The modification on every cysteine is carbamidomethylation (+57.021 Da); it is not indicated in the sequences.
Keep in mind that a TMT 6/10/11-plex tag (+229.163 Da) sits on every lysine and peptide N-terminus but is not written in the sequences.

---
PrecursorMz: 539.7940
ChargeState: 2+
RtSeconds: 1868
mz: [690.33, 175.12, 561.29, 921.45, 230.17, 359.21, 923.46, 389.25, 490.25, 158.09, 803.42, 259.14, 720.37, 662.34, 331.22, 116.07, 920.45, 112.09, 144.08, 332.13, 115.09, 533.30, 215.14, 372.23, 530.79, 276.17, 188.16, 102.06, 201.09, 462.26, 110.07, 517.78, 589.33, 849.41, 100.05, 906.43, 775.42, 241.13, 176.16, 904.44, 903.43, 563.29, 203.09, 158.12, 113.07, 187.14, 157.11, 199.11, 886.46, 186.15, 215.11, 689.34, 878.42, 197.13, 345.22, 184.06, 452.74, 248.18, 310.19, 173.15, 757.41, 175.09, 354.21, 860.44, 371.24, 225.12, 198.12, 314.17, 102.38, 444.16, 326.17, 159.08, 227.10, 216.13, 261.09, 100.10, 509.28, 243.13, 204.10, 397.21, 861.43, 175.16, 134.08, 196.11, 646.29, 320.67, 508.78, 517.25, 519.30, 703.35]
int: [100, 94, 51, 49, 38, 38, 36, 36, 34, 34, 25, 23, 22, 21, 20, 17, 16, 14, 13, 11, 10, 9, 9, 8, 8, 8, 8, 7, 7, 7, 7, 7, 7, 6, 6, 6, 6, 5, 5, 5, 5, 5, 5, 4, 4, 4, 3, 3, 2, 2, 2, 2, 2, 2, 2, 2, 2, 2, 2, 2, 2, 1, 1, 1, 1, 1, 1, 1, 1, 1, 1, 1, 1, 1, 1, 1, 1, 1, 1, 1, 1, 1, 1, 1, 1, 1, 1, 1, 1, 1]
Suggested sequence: EMAELTR
Confidence: 0.99
Other candidates: none
Molecular formula: C42[13C]4H80N11[15N]O15S
Matched intensity: 71%
Bonds covered: 6 of 6
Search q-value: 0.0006
Neutral mass: 1077.573 Da
Peak assignments:
m/z 175.12: y1+
m/z 276.17: y2+
m/z 389.25: y3+
m/z 589.33: y5+
m/z 720.37: y6+
m/z 359.21: b1+
m/z 490.25: b2+
m/z 561.29: b3+
m/z 690.33: b4+
m/z 803.42: b5+
m/z 157.11: y1-H2O+
m/z 158.09: y1-NH3+
m/z 259.14: y2-NH3+
m/z 371.24: y3-H2O+
m/z 372.23: y3-NH3+
m/z 703.35: y6-NH3+
m/z 886.46: b6-H2O+
m/z 331.22: a1+
m/z 462.26: a2+
m/z 533.30: a3+
m/z 662.34: a4+
m/z 775.42: a5+
m/z 530.79: precursor-H2O++
m/z 175.09: int. MA-CO
m/z 187.14: int. LT-CO
m/z 197.13: int. LT-H2O
m/z 201.09: int. AE
m/z 203.09: int. MA
m/z 215.14: int. LT
m/z 225.12: int. EL-H2O
m/z 243.13: int. EL
m/z 314.17: int. AEL
m/z 332.13: int. MAE
m/z 102.06: E immonium
m/z 112.09: R-NH3 immonium
m/z 230.17: tag ion

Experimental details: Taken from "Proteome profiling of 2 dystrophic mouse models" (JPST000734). The sample originates from Mus musculus. The sample: strain: C57BL/6 background; material: tibialis anterior muscle; health: mixed: healthy and Duchenne muscular dystrophy models; time: 16 weeks of age; multiplexed genotypes: wild type, mdx, mdx52 (3 mice each); fraction: IEF fraction 44. The enzyme used for digestion was trypsin. These are HCD spectra acquired on Q Exactive.